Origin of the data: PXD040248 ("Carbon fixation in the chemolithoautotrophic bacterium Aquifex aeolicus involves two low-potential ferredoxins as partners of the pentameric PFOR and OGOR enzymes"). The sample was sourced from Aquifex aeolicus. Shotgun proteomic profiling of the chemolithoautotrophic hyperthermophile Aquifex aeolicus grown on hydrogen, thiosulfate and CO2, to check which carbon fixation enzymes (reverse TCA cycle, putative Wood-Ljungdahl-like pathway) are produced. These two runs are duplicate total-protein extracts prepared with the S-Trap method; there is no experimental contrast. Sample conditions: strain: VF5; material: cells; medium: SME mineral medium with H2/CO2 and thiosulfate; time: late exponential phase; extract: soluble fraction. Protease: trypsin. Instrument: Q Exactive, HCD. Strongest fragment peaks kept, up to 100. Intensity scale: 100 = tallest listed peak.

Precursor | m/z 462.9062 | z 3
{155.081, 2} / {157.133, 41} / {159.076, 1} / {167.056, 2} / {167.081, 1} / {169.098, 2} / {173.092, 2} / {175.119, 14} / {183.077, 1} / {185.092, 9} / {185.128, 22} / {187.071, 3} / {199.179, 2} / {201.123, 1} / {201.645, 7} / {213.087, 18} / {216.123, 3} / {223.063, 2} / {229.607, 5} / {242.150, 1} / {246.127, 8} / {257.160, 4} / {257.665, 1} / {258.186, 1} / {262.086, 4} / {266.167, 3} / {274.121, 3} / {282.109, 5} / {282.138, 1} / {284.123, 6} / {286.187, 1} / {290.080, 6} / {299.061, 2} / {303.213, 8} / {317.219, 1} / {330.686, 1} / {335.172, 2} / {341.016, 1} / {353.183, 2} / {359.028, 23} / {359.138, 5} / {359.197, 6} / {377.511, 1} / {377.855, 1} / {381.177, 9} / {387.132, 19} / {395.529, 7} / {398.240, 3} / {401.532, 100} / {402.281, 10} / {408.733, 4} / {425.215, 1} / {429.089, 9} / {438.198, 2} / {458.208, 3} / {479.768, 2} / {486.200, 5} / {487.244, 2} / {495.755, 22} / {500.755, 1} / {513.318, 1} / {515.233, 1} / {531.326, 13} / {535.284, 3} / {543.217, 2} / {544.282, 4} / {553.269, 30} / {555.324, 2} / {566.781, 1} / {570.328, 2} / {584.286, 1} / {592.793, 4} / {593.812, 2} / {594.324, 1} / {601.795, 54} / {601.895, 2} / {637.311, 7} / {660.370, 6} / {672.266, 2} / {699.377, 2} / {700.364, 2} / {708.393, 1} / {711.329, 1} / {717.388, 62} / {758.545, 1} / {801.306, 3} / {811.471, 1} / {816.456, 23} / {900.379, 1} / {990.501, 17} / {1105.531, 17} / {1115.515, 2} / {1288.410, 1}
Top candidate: LAPDC(pam)VGEEVKR
Reliability: probable
Modifications: propionamide on C5; Chemical formula: C58H99N17O20S; Theoretical neutral mass: 1385.6973 Da; Explained intensity: 81%; Bonds covered: 11 of 11; Source protein: Phosphoglycerate kinase (pgk, O66519); Location: 91-102; Species: Aquifex aeolicus; Measured neutral mass: 1385.697 Da; Stretches of unproven order: none
Ions assigned: a2 157.133, internal GE-CO 159.076, internal AP 169.098, y1 175.119, internal PD-CO 185.092, b2 185.128, internal GE 187.071, y3^2 201.645, internal PD 213.087, internal C(pam)V-CO 246.127, y4-H2O^2 257.160, internal DC(pam)-CO 262.086, y4^2 266.167, internal C(pam)V 274.121, internal APD 284.123, y2-NH3 286.187, internal DC(pam) 290.080, y2 303.213, y5^2 330.686, y6^2 359.197, internal PDC(pam) 387.132, y10^3 401.532, y3 402.281, y7^2 408.733, y11^3 425.215, internal PDC(pam)V 486.200, y8-NH3^2 487.244, y8^2 495.755, y4-H2O 513.318, y4 531.326, y9^2 553.269, y10-H2O^2 592.793, y10^2 601.795, y11^2 637.311, y5 660.370, internal PDC(pam)VGE 672.266, y6-H2O 699.377, y6-NH3 700.364, y6 717.388, y7 816.456, y8 990.501, y9 1105.531